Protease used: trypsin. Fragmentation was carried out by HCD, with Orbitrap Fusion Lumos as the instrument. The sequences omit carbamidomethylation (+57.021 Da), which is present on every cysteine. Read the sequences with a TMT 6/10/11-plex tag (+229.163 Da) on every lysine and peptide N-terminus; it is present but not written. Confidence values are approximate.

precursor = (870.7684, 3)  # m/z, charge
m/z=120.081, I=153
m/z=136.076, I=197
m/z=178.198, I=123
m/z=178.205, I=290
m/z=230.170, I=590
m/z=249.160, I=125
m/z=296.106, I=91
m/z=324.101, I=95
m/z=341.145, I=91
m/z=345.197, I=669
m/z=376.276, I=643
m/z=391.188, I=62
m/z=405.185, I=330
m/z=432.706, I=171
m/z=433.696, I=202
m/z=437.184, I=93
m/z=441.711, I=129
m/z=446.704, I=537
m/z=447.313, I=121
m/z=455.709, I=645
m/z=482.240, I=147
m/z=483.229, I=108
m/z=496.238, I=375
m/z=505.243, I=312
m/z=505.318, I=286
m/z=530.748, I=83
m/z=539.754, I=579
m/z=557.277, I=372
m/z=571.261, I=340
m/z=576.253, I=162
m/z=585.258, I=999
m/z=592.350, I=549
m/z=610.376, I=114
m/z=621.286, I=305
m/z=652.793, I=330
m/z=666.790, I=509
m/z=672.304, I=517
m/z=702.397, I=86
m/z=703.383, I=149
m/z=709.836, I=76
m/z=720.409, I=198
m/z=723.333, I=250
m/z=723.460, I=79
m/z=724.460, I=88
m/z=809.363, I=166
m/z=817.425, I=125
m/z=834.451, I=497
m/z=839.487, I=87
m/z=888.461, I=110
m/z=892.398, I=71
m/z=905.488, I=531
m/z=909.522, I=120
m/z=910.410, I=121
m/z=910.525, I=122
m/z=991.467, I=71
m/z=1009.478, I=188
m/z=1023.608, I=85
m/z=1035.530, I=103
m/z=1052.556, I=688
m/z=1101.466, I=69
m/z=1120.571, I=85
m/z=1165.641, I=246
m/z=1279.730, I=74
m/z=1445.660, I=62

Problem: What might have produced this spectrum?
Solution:
  DPN(deam)DHTVCYLLFANQSEK 98%

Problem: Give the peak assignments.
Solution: 120.081 imm. F, 136.076 imm. Y, 230.170 cleaved tag, 296.106 int. CY-CO, 324.101 int. CY, 345.197 b1, 376.276 y1, 405.185 b5(2+), 437.184 int. CYL, 446.704 b6-H2O(2+), 455.709 b6(2+), 496.238 b7-H2O(2+), 505.243 b7(2+), 505.318 y2, 557.277 b3, 576.253 b8-H2O(2+), 585.258 b8(2+), 592.350 y3, 666.790 b9(2+), 672.304 b4, 702.397 y4-H2O, 703.383 y4-NH3, 720.409 y4, 723.333 b10(2+), 809.363 b5, 817.425 y5-NH3, 834.451 y5, 888.461 y6-NH3, 892.398 b6-H2O, 905.488 y6, 910.410 b6, 991.467 b7-H2O, 1009.478 b7, 1035.530 y7-NH3, 1052.556 y7, 1165.641 y8, 1445.660 b10